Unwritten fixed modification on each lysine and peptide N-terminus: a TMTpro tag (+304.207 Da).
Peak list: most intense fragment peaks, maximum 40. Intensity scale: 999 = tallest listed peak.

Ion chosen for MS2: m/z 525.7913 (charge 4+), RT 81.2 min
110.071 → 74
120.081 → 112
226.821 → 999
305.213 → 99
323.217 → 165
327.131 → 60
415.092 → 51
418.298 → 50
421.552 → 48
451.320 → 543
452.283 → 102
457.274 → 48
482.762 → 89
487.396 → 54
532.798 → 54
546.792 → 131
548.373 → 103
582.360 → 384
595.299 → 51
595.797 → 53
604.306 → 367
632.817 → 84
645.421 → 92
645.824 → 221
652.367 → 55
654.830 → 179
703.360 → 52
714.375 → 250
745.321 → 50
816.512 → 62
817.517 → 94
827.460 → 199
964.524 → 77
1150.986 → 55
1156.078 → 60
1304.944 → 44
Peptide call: FFDLHQDTPLMK, very high, 99%
Elemental formula: C85[13C]14H152N18[15N]4O25S
Monoisotopic mass: 2099.1371 Da
Share of listed intensity explained: 57%
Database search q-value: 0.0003
From protein: Adventurous gliding motility protein U (agmU, Q6MMZ1)
Position in protein: 97-108
Observed mass: 2099.136 Da
Residues whose order the peaks leave open: F2-D3
Explained peaks: 451.320 is y(1) +K, 582.360 is y(2) +M, 452.283 is b(1) +F, 714.375 is b(3) +FD, 827.460 is b(4) +L, 964.524 is b(5) +H, 482.762 is b(5)++, 546.792 is b(6)++ +Q, 604.306 is b(7)++ +D, 654.830 is b(8)++ +T, 703.360 is b(9)++ +P, 595.299 is b(7)-H2O++, 595.797 is b(7)-NH3++, 645.824 is b(8)-H2O++, 110.071 is immonium H, 120.081 is immonium F, 305.213 is whole tag

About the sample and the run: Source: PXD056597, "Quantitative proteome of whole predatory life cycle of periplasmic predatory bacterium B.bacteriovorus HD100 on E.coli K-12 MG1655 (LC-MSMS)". Origin (species): Bdellovibrio bacteriovorus HD100. Sample details: strain: HD100 and K-12 MG1655; material: cell pellet; genotype: wild type; medium: Ca/HEPES buffer. Protein cleavage by trypsin. Note that the instrument was Orbitrap Fusion Lumos.